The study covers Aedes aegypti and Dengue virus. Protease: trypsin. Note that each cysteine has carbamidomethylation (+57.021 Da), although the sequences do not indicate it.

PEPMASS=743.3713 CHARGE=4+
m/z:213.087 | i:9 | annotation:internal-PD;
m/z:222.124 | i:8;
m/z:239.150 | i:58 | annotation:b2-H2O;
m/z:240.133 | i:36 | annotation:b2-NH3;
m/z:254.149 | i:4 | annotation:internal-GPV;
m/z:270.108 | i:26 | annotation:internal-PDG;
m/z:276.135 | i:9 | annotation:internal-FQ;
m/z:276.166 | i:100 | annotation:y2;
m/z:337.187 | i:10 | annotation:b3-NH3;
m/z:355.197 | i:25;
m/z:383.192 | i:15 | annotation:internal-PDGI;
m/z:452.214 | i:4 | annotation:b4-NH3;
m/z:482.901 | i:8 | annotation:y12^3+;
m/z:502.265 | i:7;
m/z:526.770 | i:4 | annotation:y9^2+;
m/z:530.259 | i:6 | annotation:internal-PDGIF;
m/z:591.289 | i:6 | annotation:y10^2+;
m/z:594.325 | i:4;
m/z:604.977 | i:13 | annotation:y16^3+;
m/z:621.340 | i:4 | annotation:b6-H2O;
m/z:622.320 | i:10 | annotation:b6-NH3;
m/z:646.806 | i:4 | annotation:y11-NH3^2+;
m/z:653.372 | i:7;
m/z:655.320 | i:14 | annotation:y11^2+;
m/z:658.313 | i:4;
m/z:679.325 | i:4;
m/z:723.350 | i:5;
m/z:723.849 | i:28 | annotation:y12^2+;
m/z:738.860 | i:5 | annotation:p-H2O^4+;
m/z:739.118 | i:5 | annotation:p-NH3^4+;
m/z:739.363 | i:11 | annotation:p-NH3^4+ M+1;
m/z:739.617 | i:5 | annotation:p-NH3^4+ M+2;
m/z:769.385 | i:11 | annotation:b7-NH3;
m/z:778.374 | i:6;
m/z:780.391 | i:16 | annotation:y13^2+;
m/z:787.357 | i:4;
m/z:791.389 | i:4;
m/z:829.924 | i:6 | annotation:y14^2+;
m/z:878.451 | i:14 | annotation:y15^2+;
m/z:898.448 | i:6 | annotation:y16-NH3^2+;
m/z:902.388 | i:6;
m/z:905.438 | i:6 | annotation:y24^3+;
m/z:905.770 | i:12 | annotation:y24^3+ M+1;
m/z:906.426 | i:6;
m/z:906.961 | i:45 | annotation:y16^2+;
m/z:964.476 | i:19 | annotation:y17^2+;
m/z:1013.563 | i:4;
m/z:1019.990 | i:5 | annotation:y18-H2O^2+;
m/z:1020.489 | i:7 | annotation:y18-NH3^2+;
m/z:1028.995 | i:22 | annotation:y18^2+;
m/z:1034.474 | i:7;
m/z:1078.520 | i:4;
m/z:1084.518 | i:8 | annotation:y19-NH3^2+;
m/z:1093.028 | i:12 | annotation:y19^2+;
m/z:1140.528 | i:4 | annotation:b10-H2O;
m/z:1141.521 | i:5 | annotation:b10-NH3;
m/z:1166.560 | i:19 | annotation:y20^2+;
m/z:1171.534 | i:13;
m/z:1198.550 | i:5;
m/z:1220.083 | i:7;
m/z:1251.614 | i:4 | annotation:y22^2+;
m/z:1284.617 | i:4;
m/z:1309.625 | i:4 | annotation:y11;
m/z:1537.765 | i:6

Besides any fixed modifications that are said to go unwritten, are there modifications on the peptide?
The answer is no.

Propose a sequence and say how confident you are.
QKPDGIFQEDGPVIHQEMIGGFRDTR
How sure: 0.99

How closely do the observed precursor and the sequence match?
The computed m/z is 743.3686; the error is therefore +3.6 ppm.

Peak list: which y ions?
y2, y9, y10, y11, y12, y13, y14, y15, y16, y17, y18, y19, y20, y22 and y24.